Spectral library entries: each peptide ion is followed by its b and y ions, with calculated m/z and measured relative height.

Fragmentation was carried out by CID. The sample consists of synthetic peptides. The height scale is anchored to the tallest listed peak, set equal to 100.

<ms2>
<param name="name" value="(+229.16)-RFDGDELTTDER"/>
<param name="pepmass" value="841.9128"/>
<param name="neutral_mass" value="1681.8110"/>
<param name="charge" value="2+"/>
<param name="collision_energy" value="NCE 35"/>
<peak_mz>304.162 386.271 419.188 475.232 531.775 533.340 621.284 632.822 648.367 649.281 690.336 705.388 734.368 754.857 820.415 863.411 949.458 978.437 1035.459 1062.542 1150.486 1163.589 1264.637 1297.554 1379.664 1508.707</peak_mz>
<height>61 6 2 1 1 1 2 2 69 19 8 2 14 6 74 56 6 2 61 3 4 1 2 7 100 8</height>
<annotation>"y2" "b1" "y3" "b6++" "b7++" "b2" "y5" "b9++" "b3" "y11++" "b10++" "b4" "y6" "b11++" "b5" "y7" "b6" "y8" "y9" "b7" "y10" "b8" "b9" "y11" "b10" "b11"</annotation>
</ms2>

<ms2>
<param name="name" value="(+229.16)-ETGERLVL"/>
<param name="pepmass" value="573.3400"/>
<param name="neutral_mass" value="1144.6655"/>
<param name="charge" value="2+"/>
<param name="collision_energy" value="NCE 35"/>
<peak_mz>231.170 359.213 401.716 458.258 460.260 500.355 507.793 517.282 646.325 686.420 787.467</peak_mz>
<height>2 7 30 14 5 10 28 100 13 3 12</height>
<annotation>"y2" "b1" "b5++" "b6++" "b2" "y4" "b7++" "b3" "b4" "y6" "y7"</annotation>
</ms2>

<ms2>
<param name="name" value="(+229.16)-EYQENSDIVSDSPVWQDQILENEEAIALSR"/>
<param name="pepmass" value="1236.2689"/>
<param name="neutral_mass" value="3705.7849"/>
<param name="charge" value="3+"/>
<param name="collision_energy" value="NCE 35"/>
<peak_mz>375.235 444.743 446.272 501.764 522.276 559.356 566.286 630.393 650.335 679.370 743.399 759.436 779.377 800.912 864.942 888.479 893.420 957.981 980.452 1002.521 1007.516 1056.042 1095.479 1099.558 1131.564 1157.072 1200.588 1208.563 1244.648 1250.122 1306.664 1307.632 1357.732 1364.177 1394.664 1407.693 1464.715 1485.791 1509.691 1529.236 1593.265 1596.723 1600.818 1693.775 1728.876 1792.844 1914.956</peak_mz>
<height>10 1 79 2 5 17 2 15 17 1 2 16 16 6 10 15 15 62 14 25 16 63 10 27 47 12 100 62 37 11 9 90 17 6 12 2 4 12 31 4 5 30 20 1 9 44 7</height>
<annotation>"y3" "y8++" "y4" "y9++" "b2" "y5" "y10++" "y6" "b3" "y12++" "y13++" "y7" "b4" "y14++" "y15++" "y8" "b5" "y16++" "b6" "y9" "y17++" "y18++" "b7" "y19++" "y10" "y20++" "y21++" "b8" "y11" "y22++" "y23++" "b9" "y12" "y24++" "b10" "y25++" "y26++" "y13" "b11" "y27++" "y28++" "b12" "y14" "b13" "y15" "b14" "y16"</annotation>
</ms2>

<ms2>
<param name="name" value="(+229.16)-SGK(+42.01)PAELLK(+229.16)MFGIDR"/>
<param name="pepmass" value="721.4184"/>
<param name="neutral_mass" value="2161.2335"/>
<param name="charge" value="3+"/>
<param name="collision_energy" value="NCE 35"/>
<peak_mz>230.629 272.668 290.146 317.202 321.195 356.713 374.224 421.234 460.251 544.329 548.313 604.855 607.320 641.382 661.397 712.419 738.360 761.437 778.468 809.963 841.462 852.002 880.513 895.016 923.527 937.055 954.546 994.568 1067.630 1095.618 1208.702 1321.786 1618.919</peak_mz>
<height>6 2 1 3 1 1 2 1 4 27 4 4 6 1 26 10 6 1 18 35 14 14 14 3 15 10 4 100 3 4 2 1 2</height>
<annotation>"y4++" "b3++" "y2" "b1" "b4++" "b5++" "b2" "b6++" "y4" "b3" "y7++" "y8++" "y5" "b4" "y9++" "b5" "y6" "y11++" "b10++" "y12++" "b6" "b11++" "b12++" "y13++" "y14++" "b13++" "b7" "b14++" "b8" "y7" "y8" "y9" "y12"</annotation>
</ms2>

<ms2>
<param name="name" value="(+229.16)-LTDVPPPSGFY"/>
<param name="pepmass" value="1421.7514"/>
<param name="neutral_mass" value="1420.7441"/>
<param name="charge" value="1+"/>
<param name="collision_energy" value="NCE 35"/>
<peak_mz>444.302 559.329 570.256 658.397 667.309 755.450 764.361 852.503 863.430 1036.588 1093.609 1240.677</peak_mz>
<height>1 29 4 30 20 8 100 2 7 3 3 16</height>
<annotation>"b2" "b3" "y5" "b4" "y6" "b5" "y7" "b6" "y8" "b8" "b9" "b10"</annotation>
</ms2>

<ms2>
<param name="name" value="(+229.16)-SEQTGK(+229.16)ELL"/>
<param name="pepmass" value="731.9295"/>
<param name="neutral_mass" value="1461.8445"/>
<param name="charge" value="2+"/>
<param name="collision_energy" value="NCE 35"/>
<peak_mz>317.202 446.245 545.319 574.303 609.840 666.382 675.351 788.508 889.556 1017.614 1146.657</peak_mz>
<height>5 14 19 10 100 51 36 12 13 14 7</height>
<annotation>"b1" "b2" "b6++" "b3" "b7++" "b8++" "b4" "y5" "y6" "y7" "y8"</annotation>
</ms2>

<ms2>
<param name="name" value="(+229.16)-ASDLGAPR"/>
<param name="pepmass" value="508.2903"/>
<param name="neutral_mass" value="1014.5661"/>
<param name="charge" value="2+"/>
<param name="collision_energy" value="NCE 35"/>
<peak_mz>175.119 272.172 301.207 343.209 388.239 400.230 503.266 513.314 616.350 628.341 673.372 715.373 744.409 841.462</peak_mz>
<height>4 6 8 2 7 4 71 100 4 2 13 7 35 4</height>
<annotation>"y1" "y2" "b1" "y3" "b2" "y4" "b3" "y5" "b4" "y6" "b5" "y7" "b6" "b7"</annotation>
</ms2>